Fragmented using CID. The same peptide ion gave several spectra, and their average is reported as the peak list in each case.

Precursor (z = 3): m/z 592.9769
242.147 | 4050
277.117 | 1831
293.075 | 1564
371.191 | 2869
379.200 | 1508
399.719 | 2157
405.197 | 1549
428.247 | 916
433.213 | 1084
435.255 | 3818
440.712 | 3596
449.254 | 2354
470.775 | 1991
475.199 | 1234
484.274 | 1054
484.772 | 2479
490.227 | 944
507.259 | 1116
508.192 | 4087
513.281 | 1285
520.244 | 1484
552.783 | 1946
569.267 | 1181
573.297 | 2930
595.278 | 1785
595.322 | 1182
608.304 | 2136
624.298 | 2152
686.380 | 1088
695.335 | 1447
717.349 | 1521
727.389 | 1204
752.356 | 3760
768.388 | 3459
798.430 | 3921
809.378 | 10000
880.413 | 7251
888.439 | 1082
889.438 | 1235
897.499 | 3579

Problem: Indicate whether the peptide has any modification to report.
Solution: No modification to report.

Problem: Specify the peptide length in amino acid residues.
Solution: It has 17 residues.

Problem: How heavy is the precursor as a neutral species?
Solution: 1775.909 Da, calculated as (m/z − 1.00728) × 3.

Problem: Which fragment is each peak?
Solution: 379.200 -> y3, 507.259 -> y4, 608.304 -> y5, 695.335 -> y6, 752.356 -> y7, 809.378 -> y8, 405.197 -> y8(2+), 880.413 -> y9, 440.712 -> y9(2+), 768.388 -> y15(2+), 242.147 -> b2, 371.191 -> b3, 484.274 -> b4, 727.389 -> b6, 798.430 -> b7, 399.719 -> b7(2+), 897.499 -> b8, 449.254 -> b8(2+), 484.772 -> b9(2+), 513.281 -> b10(2+), 490.227 -> y4-17, 428.247 -> int(LKDA)

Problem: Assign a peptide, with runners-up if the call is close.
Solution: {"LQELKDAVAGGSTQTMK": "confident, 99%"}

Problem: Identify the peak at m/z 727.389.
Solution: The peak at m/z 727.389 is assigned to b6, which represents the first 6 residues (LQELKD), charge 1+.

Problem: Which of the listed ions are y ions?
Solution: y3, y4, y5, y6, y7, y8, y9 and y15.